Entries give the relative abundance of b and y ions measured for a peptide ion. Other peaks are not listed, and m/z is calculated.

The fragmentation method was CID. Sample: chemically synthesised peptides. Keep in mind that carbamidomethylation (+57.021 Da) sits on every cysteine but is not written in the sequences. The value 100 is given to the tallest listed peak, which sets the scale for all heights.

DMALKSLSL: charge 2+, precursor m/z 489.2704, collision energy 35
219.134 51 y2
247.075 44 b2
274.176 1 y5^2
280.149 1 b5^2
318.112 39 b3
323.665 1 b6^2
330.718 1 y6^2
332.218 1 y3
366.237 2 y7^2
419.250 7 y4
423.723 3 b8^2
431.196 30 b4
547.345 49 y5
559.291 4 b5
646.323 2 b6
660.429 49 y6
731.466 100 y7
759.407 20 b7
846.439 20 b8
862.507 1 y8

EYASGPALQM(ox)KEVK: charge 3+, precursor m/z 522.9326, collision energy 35
246.181 2 y2
252.163 1 y4^2
293.113 1 b2
325.681 1 y5^2
364.150 1 b3
375.224 1 y3
389.710 5 y6^2
446.252 2 y7^2
481.771 2 y8^2
503.319 1 y4
508.204 2 b5
530.297 20 y9^2
558.808 86 y10^2
602.324 100 y11^2
605.257 1 b6
637.842 39 y12^2
650.354 1 y5
661.308 1 b12^2
676.294 1 b7
710.842 1 b13^2
719.374 1 y13^2
789.378 1 b8
891.497 1 y7
917.436 1 b9
1064.472 1 b10

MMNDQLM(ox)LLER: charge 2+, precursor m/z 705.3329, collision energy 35
263.088 15 b2
304.162 64 y2
339.186 1 y5^2
377.131 13 b3
417.246 69 y3
459.758 4 y7^2
492.158 25 b4
517.271 3 y8^2
530.330 87 y4
574.292 55 y9^2
620.217 22 b5
639.813 33 y10^2
677.365 100 y5
733.301 19 b6
790.449 61 y6
880.336 24 b7
918.508 43 y7
993.420 27 b8
1033.535 45 y8
1106.504 44 b9
1147.578 66 y9
1235.547 23 b10
1278.618 6 y10

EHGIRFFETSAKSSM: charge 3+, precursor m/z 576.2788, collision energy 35
219.111 1 b4^2
237.090 4 y2
262.131 1 y5^2
267.109 13 b2
297.161 2 b5^2
324.122 4 y3
324.130 4 b3
356.171 9 y7^2
370.696 4 b6^2
420.692 3 y8^2
437.214 2 b4
444.230 5 b7^2
452.217 8 y4
494.226 4 y9^2
508.751 8 b8^2
523.254 22 y5
567.760 25 y10^2
602.791 5 b10^2
610.286 28 y6
638.309 4 b11^2
645.811 28 y11^2
702.353 20 y12^2
702.357 20 b12^2
711.334 42 y7
730.864 100 y13^2
740.384 5 b6
745.873 4 b13^2
789.389 17 b14^2
799.393 2 y14^2
840.377 17 y8
887.452 1 b7
987.445 7 y9
1016.495 1 b8
1117.542 1 b9
1134.514 1 y10
1275.612 1 b11